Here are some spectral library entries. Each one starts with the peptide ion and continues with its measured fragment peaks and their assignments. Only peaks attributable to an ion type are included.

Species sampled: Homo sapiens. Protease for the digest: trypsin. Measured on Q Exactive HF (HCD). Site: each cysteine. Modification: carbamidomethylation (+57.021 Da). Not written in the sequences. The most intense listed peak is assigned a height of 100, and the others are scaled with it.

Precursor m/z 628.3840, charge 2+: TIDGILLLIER
1041.6311|100 <y9> / 187.1442|95 <a2>
756.4980|50 <y6> / 926.6044|30 <y8>
643.4124|22 <y5> / 175.1187|14 <y1>
215.1391|14 <b2> / 530.3330|12 <y4>
286.1400|9 <int. IDG> / 369.1769|8 <b4-H2O>
387.1874|6 <b4> / 417.2451|6 <y3>
227.1756|3 <int. IL> / 330.1649|3 <b3>
399.2234|3 <int. IDGI> / 482.2608|2 <b5-H2O>
304.1614|2 <y2> / 143.1176|2 <int. GI-CO>
287.1359|2 <y2-NH3> / 199.1802|2 <int. IL-CO>
284.1972|2 <int. GIL> / 171.1129|2 <int. GI>
229.1195|1 <int. ID>
Certainty: confident